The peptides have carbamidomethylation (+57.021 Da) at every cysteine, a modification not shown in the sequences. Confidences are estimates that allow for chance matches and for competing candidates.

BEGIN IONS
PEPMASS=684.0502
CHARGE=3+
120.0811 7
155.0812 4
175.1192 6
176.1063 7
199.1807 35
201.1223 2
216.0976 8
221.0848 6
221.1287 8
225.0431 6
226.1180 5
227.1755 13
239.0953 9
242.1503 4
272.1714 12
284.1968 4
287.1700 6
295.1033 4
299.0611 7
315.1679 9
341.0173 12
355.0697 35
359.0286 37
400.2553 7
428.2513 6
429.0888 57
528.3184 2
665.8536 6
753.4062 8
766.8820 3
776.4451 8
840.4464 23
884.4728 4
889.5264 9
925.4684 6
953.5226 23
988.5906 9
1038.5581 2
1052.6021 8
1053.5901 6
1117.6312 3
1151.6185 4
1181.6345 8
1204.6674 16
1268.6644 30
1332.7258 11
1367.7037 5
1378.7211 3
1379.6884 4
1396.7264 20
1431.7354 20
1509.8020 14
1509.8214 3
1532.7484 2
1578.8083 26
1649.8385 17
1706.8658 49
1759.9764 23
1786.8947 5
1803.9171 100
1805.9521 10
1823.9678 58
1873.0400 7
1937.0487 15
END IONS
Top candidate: ILGSGLLQSEVLSGM[+15.9949]VFKR
Est. probability: 0.99
Calculated monoisotopic mass: 2049.1292 Da; Mass error: -0.2 ppm; Cleavages seen: 13 of 18; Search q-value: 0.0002
Peak assignments: {"imm. F": 120.0811, "y1": 175.1192, "a2": 199.1807, "b2": 227.1755, "b3": 284.1968, "int(LGSG)": 315.1679, "a5": 400.2553, "b5": 428.2513, "y6": 753.4062, "y7-CH4SO": 776.4451, "y7": 840.4464, "y8-CH4SO": 889.5264, "y8": 953.5226, "y9-CH4SO": 988.5906, "y9": 1052.6021, "y10-CH4SO": 1117.6312, "y10": 1181.6345, "y11-CH4SO": 1204.6674, "y11": 1268.6644, "y12-CH4SO": 1332.7258, "y12-H2O": 1378.7211, "y12-NH3": 1379.6884, "y12": 1396.7264, "y13": 1509.8020, "y17-CH4SO": 1759.9764, "y17-H2O": 1805.9521, "y17": 1823.9678, "y18": 1937.0487}

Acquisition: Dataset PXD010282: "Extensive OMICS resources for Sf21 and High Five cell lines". The study's record names Spodoptera frugiperda and Trichoplusia ni. The sample: strain: High Five; material: cells; extract: tryptic peptides, high pH reversed-phase prefractionated; method: MaxQuant Andromeda peak list, HCD FTMS. enzyme=trypsin. Note that fragments of known charge are reported as if singly charged.